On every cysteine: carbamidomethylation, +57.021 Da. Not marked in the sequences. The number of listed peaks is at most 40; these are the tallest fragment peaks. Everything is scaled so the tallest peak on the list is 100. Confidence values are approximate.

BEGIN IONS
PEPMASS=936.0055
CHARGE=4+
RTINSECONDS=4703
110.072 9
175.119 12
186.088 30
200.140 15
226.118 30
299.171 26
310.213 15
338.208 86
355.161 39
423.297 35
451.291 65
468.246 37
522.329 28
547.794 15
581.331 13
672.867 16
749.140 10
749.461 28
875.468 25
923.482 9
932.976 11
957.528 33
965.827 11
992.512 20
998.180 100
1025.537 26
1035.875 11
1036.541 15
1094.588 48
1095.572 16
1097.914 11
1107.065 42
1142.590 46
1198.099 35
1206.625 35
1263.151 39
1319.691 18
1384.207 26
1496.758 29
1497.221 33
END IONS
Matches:
* [Gln->pyro-Glu]-QLLLANLPQELLQAYGKDYIEHLHGQFLHSLR (0.99)
Formula: C173H266N46O47
Calculated monoisotopic mass: 3739.9838 Da
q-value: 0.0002
Neutral mass: 3739.993 Da
Residues the ladder does not order: Q1-L3, G16-K17, Y19-E21, H22-L23, G25-L31
Peak assignments: y25^3+ (998.18); b3 (338.21); b4 (451.29); y9 (1094.59); y19^2+ (1142.59); y18^2+ (1107.07); int PQE (355.16); y21^2+ (1263.15); int LPQE (468.25); a4 (423.30); y20-NH3^2+ (1198.10); y20^2+ (1206.63); y8 (957.53); int AN (186.09); int PQ (226.12); y25^2+ (1496.76); b5 (522.33); b7 (749.46); y17^2+ (1025.54); y23^2+ (1384.21); int LAN (299.17); y14^2+ (875.47); y22^2+ (1319.69); y11^2+ (672.87); a3 (310.21); y9^2+ (547.79); int PQELL (581.33); y1 (175.12); y15^2+ (932.98); y26^3+ (1035.88); y24^3+ (965.83); immonium H (110.07)

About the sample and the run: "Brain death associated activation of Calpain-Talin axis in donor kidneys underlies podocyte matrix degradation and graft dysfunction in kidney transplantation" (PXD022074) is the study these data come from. The sample was obtained from Homo sapiens. Conditions of this sample: run type: fraction series; material: kidney cortex biopsy, pooled; fraction: gel slice 15. Digested with trypsin. Instrument: Q Exactive HF.